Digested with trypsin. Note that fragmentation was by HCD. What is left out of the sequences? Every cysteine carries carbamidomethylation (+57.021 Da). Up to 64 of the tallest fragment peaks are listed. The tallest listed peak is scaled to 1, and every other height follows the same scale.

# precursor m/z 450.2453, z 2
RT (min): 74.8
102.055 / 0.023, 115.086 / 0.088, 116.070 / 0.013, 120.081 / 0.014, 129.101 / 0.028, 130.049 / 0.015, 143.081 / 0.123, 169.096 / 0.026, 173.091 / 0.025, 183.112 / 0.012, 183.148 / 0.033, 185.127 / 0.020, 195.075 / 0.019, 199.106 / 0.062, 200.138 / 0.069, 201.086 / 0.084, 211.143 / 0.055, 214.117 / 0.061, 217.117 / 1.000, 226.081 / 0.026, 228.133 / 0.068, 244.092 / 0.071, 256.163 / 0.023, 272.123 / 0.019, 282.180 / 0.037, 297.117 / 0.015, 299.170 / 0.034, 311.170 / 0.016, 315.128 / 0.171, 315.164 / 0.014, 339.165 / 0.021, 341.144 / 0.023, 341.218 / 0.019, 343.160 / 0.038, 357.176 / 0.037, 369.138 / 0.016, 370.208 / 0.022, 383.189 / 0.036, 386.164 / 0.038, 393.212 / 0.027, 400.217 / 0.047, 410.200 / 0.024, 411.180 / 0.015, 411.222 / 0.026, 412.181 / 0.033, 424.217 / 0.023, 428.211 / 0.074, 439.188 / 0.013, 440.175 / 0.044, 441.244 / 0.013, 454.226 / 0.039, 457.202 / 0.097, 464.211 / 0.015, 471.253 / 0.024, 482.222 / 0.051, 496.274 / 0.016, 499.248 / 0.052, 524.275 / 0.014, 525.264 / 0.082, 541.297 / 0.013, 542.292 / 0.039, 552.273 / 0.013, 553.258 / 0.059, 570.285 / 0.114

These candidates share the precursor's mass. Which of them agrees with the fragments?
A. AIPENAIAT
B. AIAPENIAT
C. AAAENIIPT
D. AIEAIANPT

AAAENIIPT, listed as C.

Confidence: firm, 99%
Ion assignments:
102.055 y1-H2O
115.086 a2
143.081 b2
173.091 int(AE-CO)
183.148 int(IP-CO)
199.106 y2-H2O
200.138 int(NI-CO)
201.086 int(AE)
211.143 int(IP)
214.117 b3
217.117 y2
226.081 int(EN-H2O)
228.133 int(NI)
244.092 int(EN)
272.123 int(AAE)
297.117 int(AEN-H2O)
315.128 int(AEN)
315.164 a4
339.165 int(ENI-H2O)
341.218 int(NII)
343.160 b4
357.176 int(ENI)
386.164 int(AAEN)
428.211 int(AENI)
439.188 b5-H2O
440.175 b5-NH3
457.202 b5
542.292 a6
552.273 b6-H2O
553.258 b6-NH3
570.285 b6